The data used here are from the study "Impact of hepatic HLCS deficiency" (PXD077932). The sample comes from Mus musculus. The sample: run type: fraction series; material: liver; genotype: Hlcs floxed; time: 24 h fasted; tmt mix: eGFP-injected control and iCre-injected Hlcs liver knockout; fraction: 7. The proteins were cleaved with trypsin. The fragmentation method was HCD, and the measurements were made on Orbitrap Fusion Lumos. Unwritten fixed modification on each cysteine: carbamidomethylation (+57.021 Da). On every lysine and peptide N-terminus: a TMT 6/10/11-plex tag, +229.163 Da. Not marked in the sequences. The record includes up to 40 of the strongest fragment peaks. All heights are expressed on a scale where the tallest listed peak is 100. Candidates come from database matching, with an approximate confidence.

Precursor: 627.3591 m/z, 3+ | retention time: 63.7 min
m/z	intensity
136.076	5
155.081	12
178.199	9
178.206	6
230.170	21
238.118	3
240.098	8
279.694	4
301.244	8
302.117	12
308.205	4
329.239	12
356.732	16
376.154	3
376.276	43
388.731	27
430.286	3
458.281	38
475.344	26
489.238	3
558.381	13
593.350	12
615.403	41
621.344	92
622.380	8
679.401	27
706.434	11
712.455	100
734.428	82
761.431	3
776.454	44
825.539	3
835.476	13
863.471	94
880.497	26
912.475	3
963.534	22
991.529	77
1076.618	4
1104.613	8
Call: VEYLEQLPGM[+15.9949]VK
Confidence: very high
Modified residues: oxidation on M10
Elemental formula: C80[13C]8H144N16[15N]2O24S
Precursor error: +1.3 ppm
Share of listed intensity explained: 92%
Bond coverage: 11 of 11
Source protein: Glutathione S-transferase Mu 4 (Gstm4, Q8R5I6)
Residues: 125-136
Order taken from the database: none
Fragment ions: y1 +K at 376.276 | y2 +V at 475.344 | y3 +M[+15.9949] at 622.380 | y4 +G at 679.401 | y5 +P at 776.454 | y5 2+ at 388.731 | b1 +V at 329.239 | b2 +E at 458.281 | b3 +Y at 621.344 | b4 +L at 734.428 | b5 +E at 863.471 | b6 +Q at 991.529 | b7 +L at 1104.613 | y3-CH4SO at 558.381 | y4-CH4SO at 615.403 | y5-CH4SO at 712.455 | y5-CH4SO 2+ at 356.732 | y6-CH4SO at 825.539 | a1 at 301.244 | a2 at 430.286 | a3 at 593.350 | a4 at 706.434 | a5 at 835.476 | a6 at 963.534 | a7 at 1076.618 | internal PG at 155.081 | internal PGM[+15.9949] at 302.117 | imm(Y) at 136.076 | cleaved tag at 230.170